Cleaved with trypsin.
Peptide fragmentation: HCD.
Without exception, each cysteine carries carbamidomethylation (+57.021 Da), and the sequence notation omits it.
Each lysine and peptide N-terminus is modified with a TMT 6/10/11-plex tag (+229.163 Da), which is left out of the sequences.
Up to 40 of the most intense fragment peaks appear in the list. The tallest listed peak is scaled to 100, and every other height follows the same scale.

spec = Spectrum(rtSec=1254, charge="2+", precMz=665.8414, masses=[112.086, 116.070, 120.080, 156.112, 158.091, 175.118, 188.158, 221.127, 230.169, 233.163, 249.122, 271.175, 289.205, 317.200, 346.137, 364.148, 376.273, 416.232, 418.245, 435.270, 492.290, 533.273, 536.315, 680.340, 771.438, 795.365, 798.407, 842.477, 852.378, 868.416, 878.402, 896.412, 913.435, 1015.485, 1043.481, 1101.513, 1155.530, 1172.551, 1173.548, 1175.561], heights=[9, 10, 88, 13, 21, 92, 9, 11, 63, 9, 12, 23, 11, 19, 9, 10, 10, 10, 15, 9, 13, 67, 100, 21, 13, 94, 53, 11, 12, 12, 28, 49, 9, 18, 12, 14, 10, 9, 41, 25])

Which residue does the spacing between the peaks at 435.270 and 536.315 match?
The gap comes to 101.045. The residue that fits is threonine (T), residue mass 101.048.

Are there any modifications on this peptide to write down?
No, none.

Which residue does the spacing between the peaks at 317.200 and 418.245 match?
Subtraction gives 101.045, which matches the residue mass of threonine (T) (101.048).

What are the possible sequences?
#1 STDFDTFLR, confident

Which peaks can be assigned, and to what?
y1 175.118 | y3 435.270 | y4 536.315 | y6 798.407 | y7 913.435 | b1 317.200 | b2 418.245 | b3 533.273 | b4 680.340 | b5 795.365 | b6 896.412 | b7 1043.481 | y1-NH3 158.091 | y2-NH3 271.175 | b6-H2O 878.402 | a1 289.205 | a6 868.416 | a7 1015.485 | internal TF-CO 221.127 | internal TF 249.122 | internal TDF-H2O 346.137 | internal TDF 364.148 | immonium R-NH3 112.086 | immonium F 120.080 | tag ion 230.169